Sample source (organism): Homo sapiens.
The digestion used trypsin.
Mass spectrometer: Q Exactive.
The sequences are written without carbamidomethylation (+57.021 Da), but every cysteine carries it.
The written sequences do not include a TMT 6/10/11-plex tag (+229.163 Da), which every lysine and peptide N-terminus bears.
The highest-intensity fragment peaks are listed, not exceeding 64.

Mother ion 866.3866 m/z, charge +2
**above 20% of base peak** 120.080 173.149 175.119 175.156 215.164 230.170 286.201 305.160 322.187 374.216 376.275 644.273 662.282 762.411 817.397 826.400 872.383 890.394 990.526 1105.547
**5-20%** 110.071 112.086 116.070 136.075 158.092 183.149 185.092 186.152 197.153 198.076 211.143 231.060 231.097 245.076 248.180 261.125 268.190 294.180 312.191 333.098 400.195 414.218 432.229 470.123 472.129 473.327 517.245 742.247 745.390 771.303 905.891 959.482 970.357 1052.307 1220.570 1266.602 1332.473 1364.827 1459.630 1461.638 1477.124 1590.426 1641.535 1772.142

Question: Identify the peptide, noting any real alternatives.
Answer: S(ph)DDDVEPITEFR (confidence 99%)

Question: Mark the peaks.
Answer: 175.119 = y1; 322.187 = y2; 762.411 = y6; 990.526 = y8; 1105.547 = y9; 1220.570 = y10; 742.247 = b4; 970.357 = b6; 158.092 = y1-NH3; 305.160 = y2-NH3; 745.390 = y6-NH3; 414.218 = b2-H3PO4; 644.273 = b4-H3PO4; 872.383 = b6-H3PO4; 817.397 = precursor-H3PO4^2; 294.180 = int(PIT-H2O); 312.191 = int(PIT); 112.086 = R-NH3 immonium; 120.080 = F immonium; 230.170 = tag ion

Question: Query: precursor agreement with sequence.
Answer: The error is -1.0 ppm, given a calculated m/z of 866.3874.

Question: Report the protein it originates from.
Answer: Methylosome subunit pICln (CLNS1A, P54105), residues 102 to 113.

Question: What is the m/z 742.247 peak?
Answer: m/z: 742.247 | Ion: b4 | Description: the first 4 residues (SDDD), charge 1+

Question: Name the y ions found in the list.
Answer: y1, y2, y6, y8, y9 and y10.